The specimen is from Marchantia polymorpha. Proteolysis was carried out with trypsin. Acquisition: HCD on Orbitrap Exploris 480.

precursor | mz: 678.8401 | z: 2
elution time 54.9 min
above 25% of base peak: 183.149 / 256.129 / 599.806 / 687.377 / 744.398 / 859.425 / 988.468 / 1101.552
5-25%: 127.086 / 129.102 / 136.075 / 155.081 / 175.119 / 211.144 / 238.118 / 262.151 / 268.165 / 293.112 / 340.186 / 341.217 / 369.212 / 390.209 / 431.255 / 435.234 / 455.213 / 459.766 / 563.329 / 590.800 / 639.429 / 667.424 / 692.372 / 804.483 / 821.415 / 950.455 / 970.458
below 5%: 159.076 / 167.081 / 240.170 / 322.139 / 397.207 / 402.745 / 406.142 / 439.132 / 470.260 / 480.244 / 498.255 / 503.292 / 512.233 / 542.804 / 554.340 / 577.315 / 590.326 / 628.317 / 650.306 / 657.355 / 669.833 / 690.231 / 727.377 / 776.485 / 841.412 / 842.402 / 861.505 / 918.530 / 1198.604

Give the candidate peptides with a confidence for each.
TGPLEDGPSIQSR
Match confidence: firm

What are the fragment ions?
[(127.086, "internal-GP-CO"), (155.081, "internal-GP"), (159.076, "b2"), (175.119, "y1"), (183.149, "internal-PL-CO"), (211.144, "internal-PL"), (238.118, "b3-H2O"), (256.129, "b3"), (262.151, "y2"), (268.165, "internal-GPL"), (340.186, "internal-PLE"), (341.217, "a4"), (369.212, "b4"), (390.209, "y3"), (397.207, "internal-GPLE"), (455.213, "internal-PLED"), (470.260, "a5"), (480.244, "b5-H2O"), (498.255, "b5"), (503.292, "y4"), (512.233, "internal-PLEDG"), (590.326, "y5"), (590.800, "y11-H2O^2"), (599.806, "y11^2"), (628.317, "y12^2"), (669.833, "prec-H2O^2"), (687.377, "y6"), (727.377, "y7-NH3"), (744.398, "y7"), (841.412, "y8-H2O"), (842.402, "y8-NH3"), (859.425, "y8"), (970.458, "y9-H2O"), (988.468, "y9"), (1101.552, "y10"), (1198.604, "y11")]

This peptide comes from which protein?
Uncharacterized protein (AXG93_3218s1090, A0A176WH35), residues 724 to 736 (not unique: other genes encoding it, 1).

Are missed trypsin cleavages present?
Missed sites: 0.

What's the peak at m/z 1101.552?
m/z 1101.552 is y10: the last 10 residues (LEDGPSIQSR), charge 1+.

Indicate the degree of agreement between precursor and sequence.
A theoretical m/z of 678.8413 puts the error at -1.8 ppm.